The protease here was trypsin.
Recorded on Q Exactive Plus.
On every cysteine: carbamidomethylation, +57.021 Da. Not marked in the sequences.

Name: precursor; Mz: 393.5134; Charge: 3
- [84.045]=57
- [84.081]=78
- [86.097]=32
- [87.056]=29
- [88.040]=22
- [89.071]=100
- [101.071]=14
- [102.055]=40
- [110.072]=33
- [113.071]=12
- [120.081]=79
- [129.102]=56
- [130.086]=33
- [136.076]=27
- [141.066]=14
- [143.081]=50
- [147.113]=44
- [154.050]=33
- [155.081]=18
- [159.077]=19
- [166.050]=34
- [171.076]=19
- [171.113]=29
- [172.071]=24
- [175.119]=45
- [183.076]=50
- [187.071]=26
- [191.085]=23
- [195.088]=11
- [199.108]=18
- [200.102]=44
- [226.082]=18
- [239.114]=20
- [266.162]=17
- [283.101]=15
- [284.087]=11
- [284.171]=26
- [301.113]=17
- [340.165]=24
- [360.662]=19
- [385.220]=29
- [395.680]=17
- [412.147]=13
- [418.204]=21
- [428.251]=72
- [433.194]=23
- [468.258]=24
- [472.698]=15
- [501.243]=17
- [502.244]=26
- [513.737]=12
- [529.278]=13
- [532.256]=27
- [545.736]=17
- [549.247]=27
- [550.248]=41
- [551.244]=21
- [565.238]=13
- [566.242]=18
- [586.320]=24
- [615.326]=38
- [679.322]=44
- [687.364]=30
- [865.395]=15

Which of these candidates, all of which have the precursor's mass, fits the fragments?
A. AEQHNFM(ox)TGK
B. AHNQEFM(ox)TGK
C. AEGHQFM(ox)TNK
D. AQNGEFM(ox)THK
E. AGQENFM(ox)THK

D, which is AQNGEFM(ox)THK.

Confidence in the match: firm
Peaks accounted for: {"84.05": "Imm-E-H2O", "84.08": "Imm-K-NH3", "87.06": "Imm-N", "101.07": "Imm-Q", "102.06": "Imm-E", "110.07": "Imm-H", "120.08": "Imm-F", "129.10": "y1-H2O", "130.09": "y1-NH3", "147.11": "y1", "183.08": "b2-NH3", "200.10": "b2", "266.16": "y2-H2O", "283.10": "internal-NGE-H2O", "284.17": "y2", "301.11": "internal-NGE", "340.17": "y5(2+)", "385.22": "y3", "395.68": "y6-H2O(2+)", "433.19": "y7(2+)", "468.26": "y4-CH4SO", "532.26": "y4", "545.74": "y9-NH3(2+)", "615.33": "y5-CH4SO", "679.32": "y5", "865.40": "y7"}